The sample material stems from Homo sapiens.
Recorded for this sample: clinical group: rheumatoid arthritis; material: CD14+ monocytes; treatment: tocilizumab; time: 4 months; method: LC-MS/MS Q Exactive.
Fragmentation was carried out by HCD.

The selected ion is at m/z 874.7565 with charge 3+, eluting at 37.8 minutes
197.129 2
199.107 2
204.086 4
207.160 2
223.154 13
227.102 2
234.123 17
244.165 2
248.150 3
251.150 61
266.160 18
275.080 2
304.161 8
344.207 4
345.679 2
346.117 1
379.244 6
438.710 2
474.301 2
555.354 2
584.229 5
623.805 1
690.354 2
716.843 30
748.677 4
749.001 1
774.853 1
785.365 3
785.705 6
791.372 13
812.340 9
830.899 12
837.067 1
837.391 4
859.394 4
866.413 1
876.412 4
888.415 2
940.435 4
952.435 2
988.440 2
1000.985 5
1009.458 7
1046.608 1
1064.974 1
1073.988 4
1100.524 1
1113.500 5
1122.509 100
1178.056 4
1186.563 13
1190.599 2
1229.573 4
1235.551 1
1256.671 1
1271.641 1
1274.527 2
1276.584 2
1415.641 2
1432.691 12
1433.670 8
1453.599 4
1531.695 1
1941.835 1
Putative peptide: LHKPENQDIDWGALEGETREER
Confidence: confident
Modifications: none
Chemical formula: C111H172N34O40
Theoretical neutral mass: 2621.2470 Da
Mass error: +0.3 ppm
Intensity explained: 80%
Protein: Plastin-2 (LCP1, P13796)
Location: 377-398
Organism: Homo sapiens
Neutral mass: 2621.248 Da
Stretches of unproven order: L1-H2, I9-D10, A13-E15, G16-E17, T18-E20, E21-R22
Assignments: 199.107 is internal PE-CO | 223.154 is a2 | 227.102 is internal PE | 251.150 is b2 | 266.160 is internal HK | 304.161 is y2 | 345.679 is y5++ | 379.244 is b3 | 438.710 is y7++ | 584.229 is internal PENQD | 623.805 is y11++ | 690.354 is y5 | 716.843 is y12++ | 748.677 is y19+++ | 791.372 is y20+++ | 830.899 is y14++ | 859.394 is y7-NH3 | 876.412 is y7 | 888.415 is y15++ | 952.435 is y16++ | 988.440 is y8-NH3 | 1009.458 is y17++ | 1064.974 is y18-H2O++ | 1073.988 is y18++ | 1100.524 is y9-H2O | 1113.500 is y19-H2O++ | 1122.509 is y19++ | 1178.056 is y20-NH3++ | 1186.563 is y20++ | 1190.599 is b10 | 1229.573 is y11-NH3 | 1415.641 is y12-NH3 | 1432.691 is y12 | 1433.670 is b12